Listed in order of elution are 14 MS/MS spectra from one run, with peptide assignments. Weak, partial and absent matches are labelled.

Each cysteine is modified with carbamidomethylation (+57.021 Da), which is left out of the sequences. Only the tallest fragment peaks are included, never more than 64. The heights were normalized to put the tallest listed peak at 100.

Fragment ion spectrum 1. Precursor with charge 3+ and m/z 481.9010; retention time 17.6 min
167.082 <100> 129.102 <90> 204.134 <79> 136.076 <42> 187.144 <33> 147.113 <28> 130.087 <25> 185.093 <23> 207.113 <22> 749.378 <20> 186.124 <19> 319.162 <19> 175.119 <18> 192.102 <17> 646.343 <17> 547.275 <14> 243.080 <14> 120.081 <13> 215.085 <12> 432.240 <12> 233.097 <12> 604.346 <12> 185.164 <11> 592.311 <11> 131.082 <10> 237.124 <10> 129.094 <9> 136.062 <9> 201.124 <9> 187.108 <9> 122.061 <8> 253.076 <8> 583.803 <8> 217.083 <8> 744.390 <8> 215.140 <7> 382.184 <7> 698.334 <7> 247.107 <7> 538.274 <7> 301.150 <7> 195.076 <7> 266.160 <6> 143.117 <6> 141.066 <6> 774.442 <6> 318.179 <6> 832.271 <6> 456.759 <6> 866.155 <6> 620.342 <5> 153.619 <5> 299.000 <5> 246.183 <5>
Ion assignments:
129.102 y1-H2O
130.087 y1-NH3
147.113 y1
186.124 y2-H2O
187.108 y2-NH3
204.134 y2
233.097 a2
243.080 b2-H2O
301.150 y3-H2O
319.162 y3
547.275 y5
583.803 y11-NH3++
592.311 y11++
646.343 y6
774.442 y7
Peptide: EMGTNHKVN[Deamidated]IDGK
ID confidence: secure, 98%
Molecular formula: C59H98N18O22S; Calculated mass: 1442.6824 Da; Explained intensity: 41%; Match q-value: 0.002

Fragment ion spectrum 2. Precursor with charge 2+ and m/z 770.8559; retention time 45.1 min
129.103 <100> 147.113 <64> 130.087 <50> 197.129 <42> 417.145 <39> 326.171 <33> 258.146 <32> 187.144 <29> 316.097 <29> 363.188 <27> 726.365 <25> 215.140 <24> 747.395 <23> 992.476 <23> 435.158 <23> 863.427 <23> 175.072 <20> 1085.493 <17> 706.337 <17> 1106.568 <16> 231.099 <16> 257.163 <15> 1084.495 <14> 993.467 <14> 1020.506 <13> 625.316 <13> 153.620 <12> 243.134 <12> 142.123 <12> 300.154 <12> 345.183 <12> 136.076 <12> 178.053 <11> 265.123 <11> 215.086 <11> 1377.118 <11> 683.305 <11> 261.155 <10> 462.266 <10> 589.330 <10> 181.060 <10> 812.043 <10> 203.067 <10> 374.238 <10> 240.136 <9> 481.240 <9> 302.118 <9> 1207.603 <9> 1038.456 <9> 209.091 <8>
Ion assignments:
129.103 y1-H2O
130.087 y1-NH3
136.076 imm(Y)
147.113 y1
175.072 a2
187.144 int TI-CO
197.129 int TI-H2O
203.067 b2
215.140 int TI
243.134 int IE
258.146 y2-H2O
316.097 b3-H2O
345.183 y3-H2O
363.188 y3
417.145 b4-H2O
435.158 b4
481.240 int TIEH
625.316 y5
726.365 y6
863.427 y7
992.476 y8
Peptide: DSMTIEHTYVSEK via the M+1 peak
ID confidence: secure, 99%
Molecular formula: C65H102N16O25S; Calculated mass: 1538.6923 Da; Explained intensity: 62%; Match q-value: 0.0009

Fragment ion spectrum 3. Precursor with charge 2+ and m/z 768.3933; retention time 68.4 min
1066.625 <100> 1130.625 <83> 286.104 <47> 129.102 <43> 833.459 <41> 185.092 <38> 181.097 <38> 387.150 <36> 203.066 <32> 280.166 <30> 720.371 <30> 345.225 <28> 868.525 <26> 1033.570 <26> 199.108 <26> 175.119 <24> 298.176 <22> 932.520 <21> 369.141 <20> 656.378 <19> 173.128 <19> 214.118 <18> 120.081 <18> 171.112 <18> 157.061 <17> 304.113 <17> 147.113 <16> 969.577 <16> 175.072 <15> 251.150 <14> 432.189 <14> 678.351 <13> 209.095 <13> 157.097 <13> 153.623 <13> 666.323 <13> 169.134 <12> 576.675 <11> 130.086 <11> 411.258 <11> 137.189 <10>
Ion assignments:
175.072 a2
175.119 y1
203.066 b2
280.166 int PTV-H2O
286.104 b3-H2O
298.176 int PTV
304.113 b3
345.225 y3
387.150 b4-H2O
411.258 int PTVI
720.371 y6
833.459 y7
868.525 y8-CH4SO
932.520 y8
969.577 y9-CH4SO
1033.570 y9
1066.625 y10-CH4SO
1130.625 y10
Peptide: SDTTPTVIVM[Oxidation]EGIR via the M+1 peak
ID confidence: secure, 99%
Molecular formula: C64H111N17O24S; Calculated mass: 1533.7709 Da; Explained intensity: 59%; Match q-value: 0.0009

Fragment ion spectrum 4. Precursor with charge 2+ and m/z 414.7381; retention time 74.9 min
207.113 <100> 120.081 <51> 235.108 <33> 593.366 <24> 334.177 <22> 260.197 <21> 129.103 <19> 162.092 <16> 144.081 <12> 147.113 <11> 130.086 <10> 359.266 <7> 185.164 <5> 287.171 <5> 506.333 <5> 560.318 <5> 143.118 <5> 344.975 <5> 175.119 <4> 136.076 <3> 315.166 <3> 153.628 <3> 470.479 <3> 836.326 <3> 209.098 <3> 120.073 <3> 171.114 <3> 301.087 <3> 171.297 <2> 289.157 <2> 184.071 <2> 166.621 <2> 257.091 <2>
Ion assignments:
120.081 imm(F)
129.103 y1-H2O
130.086 y1-NH3
147.113 y1
207.113 a2
235.108 b2
260.197 y2
334.177 int SFV
359.266 y3
506.333 y4
593.366 y5
Peptide: SFSFVLK via the M+1 peak
ID confidence: secure, 99%
Molecular formula: C41H62N8O10; Calculated mass: 826.4589 Da; Explained intensity: 76%; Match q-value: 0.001

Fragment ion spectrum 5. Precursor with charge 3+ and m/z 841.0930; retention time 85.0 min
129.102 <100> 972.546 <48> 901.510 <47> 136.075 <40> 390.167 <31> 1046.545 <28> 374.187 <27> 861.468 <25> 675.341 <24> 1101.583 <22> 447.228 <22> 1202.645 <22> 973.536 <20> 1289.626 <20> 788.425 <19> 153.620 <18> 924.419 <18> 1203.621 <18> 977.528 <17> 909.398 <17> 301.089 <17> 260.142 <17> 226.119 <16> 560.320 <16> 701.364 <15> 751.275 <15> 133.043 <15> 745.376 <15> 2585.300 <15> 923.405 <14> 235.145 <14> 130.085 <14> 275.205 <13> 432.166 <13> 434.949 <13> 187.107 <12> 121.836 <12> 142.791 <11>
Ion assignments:
129.102 y1-H2O
130.085 y1-NH3
136.075 imm(Y)
260.142 b2
275.205 y2
374.187 b3
390.167 int PYE
745.376 int PYEILE
861.468 y7
1046.545 y9
1289.626 y11
Peptide: MKNPYEILEINENASQEEIKK via the M+1 peak
ID confidence: probable, 90%
Molecular formula: C109H178N28O38S; Calculated mass: 2519.2578 Da; Explained intensity: 39%; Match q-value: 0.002

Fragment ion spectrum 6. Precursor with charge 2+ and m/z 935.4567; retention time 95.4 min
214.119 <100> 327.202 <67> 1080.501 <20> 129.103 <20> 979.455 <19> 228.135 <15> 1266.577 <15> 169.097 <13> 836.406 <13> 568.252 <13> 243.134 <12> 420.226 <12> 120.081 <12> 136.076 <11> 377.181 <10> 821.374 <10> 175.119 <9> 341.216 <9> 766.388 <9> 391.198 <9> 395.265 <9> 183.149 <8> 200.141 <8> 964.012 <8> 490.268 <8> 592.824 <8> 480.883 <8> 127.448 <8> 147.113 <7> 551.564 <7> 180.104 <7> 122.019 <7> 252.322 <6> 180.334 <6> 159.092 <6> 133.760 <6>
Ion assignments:
129.103 y1-H2O
136.076 imm(Y)
147.113 y1
159.092 imm(W)
200.141 y2-H2O
214.119 b2
228.135 int NI
327.202 b3
341.216 int NII
420.226 y4
821.374 y8
979.455 y10
1080.501 y11
1266.577 y12
Peptide: VNIIYWTGTGNTEAMAK via the M+1 peak
ID confidence: probable, 90%
Molecular formula: C83H129N21O26S; Calculated mass: 1867.9138 Da; Explained intensity: 62%; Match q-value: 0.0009

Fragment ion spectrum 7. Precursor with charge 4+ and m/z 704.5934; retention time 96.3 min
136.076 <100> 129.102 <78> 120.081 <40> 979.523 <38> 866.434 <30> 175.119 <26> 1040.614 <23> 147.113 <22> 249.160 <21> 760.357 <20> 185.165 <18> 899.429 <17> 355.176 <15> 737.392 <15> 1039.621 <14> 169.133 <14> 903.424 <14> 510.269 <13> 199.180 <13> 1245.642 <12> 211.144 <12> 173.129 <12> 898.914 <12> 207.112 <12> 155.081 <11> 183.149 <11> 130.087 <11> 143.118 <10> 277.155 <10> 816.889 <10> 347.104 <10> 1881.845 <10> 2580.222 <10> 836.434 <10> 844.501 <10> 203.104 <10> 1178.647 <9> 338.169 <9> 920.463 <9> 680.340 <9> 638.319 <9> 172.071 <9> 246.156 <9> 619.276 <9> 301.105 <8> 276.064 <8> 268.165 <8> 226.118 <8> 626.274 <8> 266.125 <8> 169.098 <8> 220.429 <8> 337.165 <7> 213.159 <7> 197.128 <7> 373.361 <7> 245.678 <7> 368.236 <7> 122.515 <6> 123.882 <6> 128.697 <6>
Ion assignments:
136.076 imm(Y)
175.119 y1
246.156 y2
266.125 int AGH
347.104 int CDA
510.269 y4
619.276 b5-NH3
638.319 y5
680.340 y12++
737.392 y6
760.357 y13++
816.889 y14++
866.434 y7
903.424 b8-NH3
920.463 b8
979.523 y8
Peptide: QTDKYLGNVYLCDAGHLEVQYTAR via the M+1 peak
ID confidence: probable, 90%
Molecular formula: C123H188N34O40S; Calculated mass: 2813.3443 Da; Explained intensity: 36%; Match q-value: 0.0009

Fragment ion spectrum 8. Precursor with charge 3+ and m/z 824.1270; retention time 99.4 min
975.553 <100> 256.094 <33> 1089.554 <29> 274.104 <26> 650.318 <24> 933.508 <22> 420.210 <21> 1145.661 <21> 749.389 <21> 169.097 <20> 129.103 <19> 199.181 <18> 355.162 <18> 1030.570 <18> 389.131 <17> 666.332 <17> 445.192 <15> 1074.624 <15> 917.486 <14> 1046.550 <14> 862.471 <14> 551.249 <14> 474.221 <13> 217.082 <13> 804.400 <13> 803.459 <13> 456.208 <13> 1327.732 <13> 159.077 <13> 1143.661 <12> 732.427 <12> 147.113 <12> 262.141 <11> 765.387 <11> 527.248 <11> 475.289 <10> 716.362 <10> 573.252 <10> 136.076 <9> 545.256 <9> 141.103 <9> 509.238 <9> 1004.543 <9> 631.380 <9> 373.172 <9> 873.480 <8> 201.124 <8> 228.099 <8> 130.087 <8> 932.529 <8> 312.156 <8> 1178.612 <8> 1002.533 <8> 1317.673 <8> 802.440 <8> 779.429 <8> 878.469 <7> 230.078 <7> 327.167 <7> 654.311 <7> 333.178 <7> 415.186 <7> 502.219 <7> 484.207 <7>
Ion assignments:
129.103 y1-H2O
130.087 y1-NH3
147.113 y1
199.181 a2
475.289 y4
631.380 y6
732.427 y7
803.459 y8
1030.570 b9
1046.550 y10
1143.661 b10
1327.732 y13
Peptide: LLPNVHEQVIPAINEATGVSQLK
ID confidence: probable, 90%
Molecular formula: C110H184N30O34; Calculated mass: 2469.3591 Da; Explained intensity: 17%; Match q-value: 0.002; Peptide ends: one end was not made by the enzyme

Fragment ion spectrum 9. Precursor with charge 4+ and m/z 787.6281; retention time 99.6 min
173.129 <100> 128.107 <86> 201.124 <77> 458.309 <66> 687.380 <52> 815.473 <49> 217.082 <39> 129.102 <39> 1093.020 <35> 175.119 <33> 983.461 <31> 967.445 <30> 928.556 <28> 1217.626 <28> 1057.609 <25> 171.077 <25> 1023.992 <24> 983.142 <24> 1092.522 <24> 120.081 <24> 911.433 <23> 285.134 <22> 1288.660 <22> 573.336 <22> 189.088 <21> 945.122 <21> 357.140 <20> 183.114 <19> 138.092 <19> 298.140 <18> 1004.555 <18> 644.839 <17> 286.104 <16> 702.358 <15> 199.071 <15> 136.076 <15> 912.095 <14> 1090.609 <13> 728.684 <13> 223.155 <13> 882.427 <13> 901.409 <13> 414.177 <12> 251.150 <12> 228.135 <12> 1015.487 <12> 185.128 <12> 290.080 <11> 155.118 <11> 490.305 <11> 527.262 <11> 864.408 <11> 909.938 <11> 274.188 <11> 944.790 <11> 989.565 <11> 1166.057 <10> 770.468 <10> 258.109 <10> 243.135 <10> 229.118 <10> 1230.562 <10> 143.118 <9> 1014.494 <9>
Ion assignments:
120.081 imm(F)
171.077 int TS-H2O
173.129 a2
175.119 y1
183.114 b2-H2O
185.128 int AL
189.088 int TS
199.071 int TN[Deamidated]-H2O
201.124 b2
217.082 int TN[Deamidated]
223.155 int HI-CO
229.118 int ID
243.135 int LE
251.150 int HI
274.188 y2
285.134 int FH
290.080 int CE
298.140 b3-H2O
414.177 int EFH
458.309 y4
527.262 int LEFH
573.336 y5
644.839 y11++
687.380 y6
728.684 y19+++
815.473 y7
909.938 y16++
928.556 y8
944.790 y25+++
945.122 y25+++ 13C
967.445 y17++
1015.487 y18-NH3++
1023.992 y18++
1057.609 y9
1092.522 y19++
1093.020 y19++ 13C
1166.057 y20++
1217.626 y10
1288.660 y11
Peptide: VTN[Deamidated]TSALEFHIDTDEANACEIKNDALVR
ID confidence: probable, 85%
Other candidates: VTNTSALEFHIDTDEANACEIKNDALVR via the M+1 peak (outside chance, 10%)
Molecular formula: C132H211N37O50S; Calculated mass: 3146.4826 Da; Explained intensity: 68%; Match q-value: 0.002

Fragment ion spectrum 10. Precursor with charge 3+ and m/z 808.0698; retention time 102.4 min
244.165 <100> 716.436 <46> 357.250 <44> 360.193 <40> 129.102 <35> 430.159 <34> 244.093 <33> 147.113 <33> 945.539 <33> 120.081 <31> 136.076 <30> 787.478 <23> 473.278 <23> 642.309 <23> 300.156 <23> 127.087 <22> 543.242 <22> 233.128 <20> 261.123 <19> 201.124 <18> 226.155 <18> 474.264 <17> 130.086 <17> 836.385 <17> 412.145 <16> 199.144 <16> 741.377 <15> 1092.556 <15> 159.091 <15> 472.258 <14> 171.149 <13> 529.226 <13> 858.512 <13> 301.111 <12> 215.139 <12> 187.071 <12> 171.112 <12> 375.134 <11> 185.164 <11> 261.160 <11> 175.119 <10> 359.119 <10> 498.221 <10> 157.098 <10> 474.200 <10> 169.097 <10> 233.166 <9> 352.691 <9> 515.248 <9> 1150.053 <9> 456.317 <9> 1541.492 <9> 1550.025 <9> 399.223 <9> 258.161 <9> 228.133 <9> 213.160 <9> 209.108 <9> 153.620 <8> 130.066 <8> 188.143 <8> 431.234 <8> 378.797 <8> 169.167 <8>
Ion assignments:
129.102 y1-H2O
130.086 y1-NH3
136.076 imm(Y)
147.113 y1
157.098 int VG
169.097 int AP
171.149 int VV-CO
185.164 int IV-CO
187.071 int DA
199.144 int VV
213.160 int IV
226.155 y2-H2O
233.128 int PY-CO
244.093 b3
244.165 y2
261.123 int PY
300.156 int ADI
357.250 y3
359.119 int GDAD
360.193 int PYV
375.134 int MEN
399.223 int ADIV
412.145 b5-H2O
430.159 b5
456.317 y4
473.278 y9++
515.248 a6
543.242 b6
642.309 b7
716.436 y6
741.377 b8
787.478 y7
858.512 y8
945.539 y9
Peptide: AGDADIVVVGGMENM[Oxidation]SAAPYVLPK via the M+2 peak
ID confidence: uncertain, 55%
Other candidates: AGDADIVVVGGM[Oxidation]ENMSAAPYVLPK via the M+2 peak (uncertain, 45%)

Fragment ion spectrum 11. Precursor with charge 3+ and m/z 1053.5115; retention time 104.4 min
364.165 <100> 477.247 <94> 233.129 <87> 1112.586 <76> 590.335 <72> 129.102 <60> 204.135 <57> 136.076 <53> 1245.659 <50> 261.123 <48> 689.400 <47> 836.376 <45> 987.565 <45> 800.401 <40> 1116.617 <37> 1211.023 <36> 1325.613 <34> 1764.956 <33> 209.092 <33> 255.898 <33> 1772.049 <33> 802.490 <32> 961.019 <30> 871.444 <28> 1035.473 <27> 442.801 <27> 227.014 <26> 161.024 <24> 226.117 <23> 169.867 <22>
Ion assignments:
129.102 y1-H2O
136.076 imm(Y)
204.135 y2
233.129 int PY-CO
261.123 int PY
364.165 y3
477.247 y4
590.335 y5
689.400 y6
802.490 y7
987.565 y9
1116.617 y10
1245.659 y11
1325.613 b12
Peptide: ISNSN[Deamidated]LSINHEDNTPYIEEANLVIICGK
ID confidence: outside chance, 30%
Other candidates: ISNSNLSIN[Deamidated]HEDNTPYIEEANLVIICGK (outside chance, 30%); ISN[Deamidated]SNLSINHEDNTPYIEEANLVIICGK (outside chance, 20%); ISNSNLSINHEDN[Deamidated]TPYIEEANLVIICGK (outside chance, 5%)

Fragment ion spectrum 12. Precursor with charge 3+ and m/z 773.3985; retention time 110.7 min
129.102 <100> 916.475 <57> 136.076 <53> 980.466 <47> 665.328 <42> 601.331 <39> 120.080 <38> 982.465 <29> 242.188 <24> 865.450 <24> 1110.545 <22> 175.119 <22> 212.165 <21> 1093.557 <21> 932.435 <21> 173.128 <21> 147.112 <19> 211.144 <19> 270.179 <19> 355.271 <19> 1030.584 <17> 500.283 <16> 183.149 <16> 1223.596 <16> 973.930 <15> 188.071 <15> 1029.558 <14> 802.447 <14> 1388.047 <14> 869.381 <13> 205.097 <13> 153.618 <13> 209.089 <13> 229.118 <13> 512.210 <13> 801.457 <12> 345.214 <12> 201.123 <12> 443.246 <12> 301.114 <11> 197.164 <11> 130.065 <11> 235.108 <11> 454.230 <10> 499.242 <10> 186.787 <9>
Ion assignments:
175.119 y1
242.188 b2
355.271 b3
500.283 y4-CH4SO
512.210 int PGNNE
601.331 y5-CH4SO
665.328 y5
865.450 y7
916.475 y8-CH4SO
980.466 y8
1029.558 y9-CH4SO
1093.557 y9
1110.545 b10
Peptide: LKLPGNNEDELIDSLTEM[Oxidation]IR via the M+2 peak
ID confidence: probable, 90%
Molecular formula: C98H166N26O36S; Calculated mass: 2315.1679 Da; Explained intensity: 36%; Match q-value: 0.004

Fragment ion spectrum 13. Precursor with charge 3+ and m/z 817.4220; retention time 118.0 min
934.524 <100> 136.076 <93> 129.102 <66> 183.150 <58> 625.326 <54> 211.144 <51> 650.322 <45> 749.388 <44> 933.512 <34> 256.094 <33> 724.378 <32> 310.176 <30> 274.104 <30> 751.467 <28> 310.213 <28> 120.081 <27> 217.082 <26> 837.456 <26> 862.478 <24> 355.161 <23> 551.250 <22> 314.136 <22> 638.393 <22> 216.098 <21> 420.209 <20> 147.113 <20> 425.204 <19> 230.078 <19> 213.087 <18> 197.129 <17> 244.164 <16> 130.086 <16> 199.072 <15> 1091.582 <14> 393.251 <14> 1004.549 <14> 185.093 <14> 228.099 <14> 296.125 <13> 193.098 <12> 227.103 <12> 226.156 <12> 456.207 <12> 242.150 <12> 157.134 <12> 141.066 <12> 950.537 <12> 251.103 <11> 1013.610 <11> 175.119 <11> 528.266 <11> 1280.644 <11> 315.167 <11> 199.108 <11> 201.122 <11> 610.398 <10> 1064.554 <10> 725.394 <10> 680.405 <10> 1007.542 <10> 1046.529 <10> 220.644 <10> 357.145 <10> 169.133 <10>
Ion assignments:
129.102 y1-H2O
130.086 y1-NH3
136.076 imm(Y)
147.113 y1
310.176 y2
310.213 int PLV
425.204 y3
625.326 y5
650.322 b7-NH3
724.378 y6
837.456 b9
933.512 b10-NH3
934.524 y8
950.537 b10
1007.542 b11
1046.529 y9-NH3
Peptide: AAQGPLEGILGYSEEPLVSIDYK via the M+1 peak
ID confidence: probable, 90%
Molecular formula: C111H173N25O37; Calculated mass: 2448.2424 Da; Explained intensity: 41%; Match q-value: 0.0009

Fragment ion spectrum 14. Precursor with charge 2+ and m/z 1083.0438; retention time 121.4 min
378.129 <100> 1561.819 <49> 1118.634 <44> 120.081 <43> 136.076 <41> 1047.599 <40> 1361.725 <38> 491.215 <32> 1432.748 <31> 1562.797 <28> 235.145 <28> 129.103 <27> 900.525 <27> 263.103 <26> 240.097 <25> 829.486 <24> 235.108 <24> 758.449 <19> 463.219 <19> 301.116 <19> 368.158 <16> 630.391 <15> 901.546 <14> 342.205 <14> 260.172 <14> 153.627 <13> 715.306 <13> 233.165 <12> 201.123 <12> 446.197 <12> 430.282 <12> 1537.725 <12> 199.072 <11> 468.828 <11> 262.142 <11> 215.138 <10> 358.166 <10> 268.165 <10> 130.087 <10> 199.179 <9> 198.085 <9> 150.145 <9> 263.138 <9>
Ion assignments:
120.081 imm(F)
201.123 int SI
235.108 a2
260.172 y2
263.103 b2
342.205 int DLI
378.129 b3
430.282 y4
463.219 a4
491.215 b4
630.391 y6
758.449 y7
829.486 y8
900.525 y9
1047.599 y10
1118.634 y11
1361.725 y13
1432.748 y14
1561.819 y15
Peptide: DFDLIEANEAFAAQSIAVAR[Methyl]
ID confidence: probable, 90%
Molecular formula: C96H149N25O32; Calculated mass: 2164.0800 Da; Explained intensity: 61%; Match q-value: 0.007

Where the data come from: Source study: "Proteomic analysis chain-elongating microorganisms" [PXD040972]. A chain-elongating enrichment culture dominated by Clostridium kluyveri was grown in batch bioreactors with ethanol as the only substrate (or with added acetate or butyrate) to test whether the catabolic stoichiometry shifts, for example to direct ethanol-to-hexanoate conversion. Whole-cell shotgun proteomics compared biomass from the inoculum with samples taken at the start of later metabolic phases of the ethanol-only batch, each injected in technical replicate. Recorded for this sample: organism: Clostridium kluyveri-dominated enrichment culture; material: cell pellet; medium: mineral medium. The protein sample was treated with trypsin for digestion. Measured on Q Exactive (HCD).